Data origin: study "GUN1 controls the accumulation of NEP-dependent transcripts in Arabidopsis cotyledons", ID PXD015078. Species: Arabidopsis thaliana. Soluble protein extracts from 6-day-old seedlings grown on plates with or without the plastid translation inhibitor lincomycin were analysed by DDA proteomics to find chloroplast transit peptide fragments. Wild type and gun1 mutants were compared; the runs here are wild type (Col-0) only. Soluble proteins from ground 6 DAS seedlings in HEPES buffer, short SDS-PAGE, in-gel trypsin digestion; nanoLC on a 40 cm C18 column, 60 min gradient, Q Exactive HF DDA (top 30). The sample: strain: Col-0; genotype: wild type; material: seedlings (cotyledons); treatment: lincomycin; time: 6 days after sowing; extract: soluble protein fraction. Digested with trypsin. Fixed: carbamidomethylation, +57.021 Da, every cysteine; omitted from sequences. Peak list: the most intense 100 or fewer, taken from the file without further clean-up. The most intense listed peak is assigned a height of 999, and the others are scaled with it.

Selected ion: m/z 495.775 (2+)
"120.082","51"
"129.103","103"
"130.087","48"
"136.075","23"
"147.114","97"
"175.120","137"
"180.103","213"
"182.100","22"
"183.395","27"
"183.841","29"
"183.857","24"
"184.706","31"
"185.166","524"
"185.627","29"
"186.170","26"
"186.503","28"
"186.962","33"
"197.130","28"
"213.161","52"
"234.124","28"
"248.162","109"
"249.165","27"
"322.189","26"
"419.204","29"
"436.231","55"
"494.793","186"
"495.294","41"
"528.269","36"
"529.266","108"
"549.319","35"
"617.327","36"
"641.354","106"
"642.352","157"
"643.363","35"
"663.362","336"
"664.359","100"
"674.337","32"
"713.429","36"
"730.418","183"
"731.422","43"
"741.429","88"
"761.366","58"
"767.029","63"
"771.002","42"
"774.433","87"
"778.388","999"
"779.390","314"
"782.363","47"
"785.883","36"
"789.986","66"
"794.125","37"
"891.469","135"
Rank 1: VIDNINFR
Assignment confidence: 99%
Chemical formula: C44H71N13O13; Explained intensity: 53%; Bonds covered: 7 of 7; Protein: COP9 signalosome complex subunit 1 (CSN1, P45432); Protein's organism: Arabidopsis thaliana; Neutral mass: 989.535 Da; Residues the ladder does not order: none
Annotation:
120.082 → Imm-F
175.120 → y1
185.166 → a2
186.170 → a2 iso1
213.161 → b2
322.189 → y2
419.204 → y3-NH3
436.231 → y3
549.319 → y4
663.362 → y5
761.366 → y6-NH3
778.388 → y6
779.390 → y6 iso1
891.469 → y7